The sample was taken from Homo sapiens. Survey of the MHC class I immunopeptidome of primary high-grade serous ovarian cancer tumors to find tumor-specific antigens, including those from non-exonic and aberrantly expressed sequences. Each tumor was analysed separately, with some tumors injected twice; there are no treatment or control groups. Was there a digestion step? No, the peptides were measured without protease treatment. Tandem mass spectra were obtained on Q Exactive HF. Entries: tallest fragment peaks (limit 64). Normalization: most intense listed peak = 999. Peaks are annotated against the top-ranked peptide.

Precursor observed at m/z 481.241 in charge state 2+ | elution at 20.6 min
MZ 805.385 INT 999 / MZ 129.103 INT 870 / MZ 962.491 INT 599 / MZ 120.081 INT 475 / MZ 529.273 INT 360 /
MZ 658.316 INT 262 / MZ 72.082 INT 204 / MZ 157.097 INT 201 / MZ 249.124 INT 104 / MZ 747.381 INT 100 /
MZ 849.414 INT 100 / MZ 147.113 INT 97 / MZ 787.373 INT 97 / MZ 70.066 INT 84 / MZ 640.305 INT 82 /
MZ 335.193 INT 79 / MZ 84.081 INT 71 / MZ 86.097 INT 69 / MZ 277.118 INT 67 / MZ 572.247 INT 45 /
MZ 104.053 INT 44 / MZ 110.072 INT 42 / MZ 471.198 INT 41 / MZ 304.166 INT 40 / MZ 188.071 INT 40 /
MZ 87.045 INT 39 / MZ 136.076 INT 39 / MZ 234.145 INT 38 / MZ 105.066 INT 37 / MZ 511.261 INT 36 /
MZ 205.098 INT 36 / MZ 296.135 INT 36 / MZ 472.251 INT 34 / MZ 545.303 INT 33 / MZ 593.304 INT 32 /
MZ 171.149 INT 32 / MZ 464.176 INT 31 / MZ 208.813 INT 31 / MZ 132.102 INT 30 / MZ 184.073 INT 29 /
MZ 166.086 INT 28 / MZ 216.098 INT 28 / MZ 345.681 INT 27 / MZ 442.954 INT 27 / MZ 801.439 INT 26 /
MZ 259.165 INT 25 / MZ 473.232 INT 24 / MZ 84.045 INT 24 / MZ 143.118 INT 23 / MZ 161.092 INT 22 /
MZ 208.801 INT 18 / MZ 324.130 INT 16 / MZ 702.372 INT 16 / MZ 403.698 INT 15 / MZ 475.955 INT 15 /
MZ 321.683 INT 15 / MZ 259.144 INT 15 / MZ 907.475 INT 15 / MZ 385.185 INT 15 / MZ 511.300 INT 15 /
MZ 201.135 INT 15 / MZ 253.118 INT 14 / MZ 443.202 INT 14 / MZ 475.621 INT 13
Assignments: 147.113 = y1; 234.145 = y2; 335.193 = y3; 472.251 = y4; 529.273 = y5; 658.316 = y6; 805.385 = y7; 157.097 = b2; 304.166 = b3; 511.261 = y5-H2O; 640.305 = y6-H2O; 787.373 = y7-H2O; 129.103 = a2; 249.124 = int FE-CO; 277.118 = int FE; 296.135 = int GHT; 324.130 = int EGH; 471.198 = int FEGH; 72.082 = imm. V; 84.045 = imm. E-H2O; 84.081 = imm. K-NH3; 110.072 = imm. H; 120.081 = imm. F
Candidate: GVFEGHTSK (prob. 0.99)
Elemental formula: C42H64N12O14
Explained intensity: 70%
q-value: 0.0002
Protein's organism: Homo sapiens
Precursor neutral mass: 960.467 Da